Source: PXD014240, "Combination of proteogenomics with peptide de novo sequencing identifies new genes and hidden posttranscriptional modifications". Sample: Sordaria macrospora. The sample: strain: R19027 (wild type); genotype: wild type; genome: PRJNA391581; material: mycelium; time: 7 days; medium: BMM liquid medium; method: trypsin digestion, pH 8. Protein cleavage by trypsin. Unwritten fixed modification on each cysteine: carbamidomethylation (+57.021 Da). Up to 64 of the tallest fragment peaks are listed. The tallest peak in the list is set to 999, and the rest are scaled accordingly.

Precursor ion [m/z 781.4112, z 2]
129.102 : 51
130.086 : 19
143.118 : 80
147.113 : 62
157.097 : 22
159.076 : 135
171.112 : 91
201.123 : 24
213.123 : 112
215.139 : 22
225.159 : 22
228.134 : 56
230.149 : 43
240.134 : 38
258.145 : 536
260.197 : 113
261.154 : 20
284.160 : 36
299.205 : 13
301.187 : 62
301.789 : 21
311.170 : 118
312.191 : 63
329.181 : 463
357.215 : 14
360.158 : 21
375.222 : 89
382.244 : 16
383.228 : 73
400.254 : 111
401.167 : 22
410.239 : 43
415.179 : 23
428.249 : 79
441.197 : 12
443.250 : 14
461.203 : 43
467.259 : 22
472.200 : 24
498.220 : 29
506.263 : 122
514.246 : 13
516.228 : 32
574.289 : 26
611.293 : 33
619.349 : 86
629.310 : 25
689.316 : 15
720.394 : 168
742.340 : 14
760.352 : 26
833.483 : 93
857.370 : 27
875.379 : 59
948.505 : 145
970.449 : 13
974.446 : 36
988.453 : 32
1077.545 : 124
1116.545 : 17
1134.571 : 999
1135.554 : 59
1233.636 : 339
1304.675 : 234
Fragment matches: {"y1": 147.113, "y2": 260.197, "y3": 375.222, "y4": 506.263, "y5": 619.349, "y6": 720.394, "y7": 833.483, "y8": 948.505, "y9": 1077.545, "y10": 1134.571, "y11": 1233.636, "y12": 1304.675, "b2": 159.076, "b3": 258.145, "b4": 329.181, "b5": 428.249, "y1-H2O": 129.102, "y1-NH3": 130.086, "y3-H2O": 357.215, "b3-H2O": 240.134, "b4-H2O": 311.170, "b5-H2O": 410.239, "b6-H2O": 467.259, "a3": 230.149, "a4": 301.187, "a5": 400.254, "internal VA-CO": 143.118, "internal GV": 157.097, "internal VA": 171.112, "internal IT": 215.139, "internal GVA": 228.134, "internal LMD": 360.158, "internal VGED": 401.167, "internal GEDI": 415.179, "internal DITL": 443.250, "internal TLMD": 461.203}
Top hit: TGVAVGEDITLMDIK (confidence 0.99)
Modified residues: none; Monoisotopic mass: 1560.8069 Da; Mass error: +0.6 ppm; Matched intensity: 84%; Bonds covered: 13 of 14; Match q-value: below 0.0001; From protein: Glutamate synthase [NADH] (SMACR_02431, A0A8S8ZNE8); Order taken from the database: T1-G2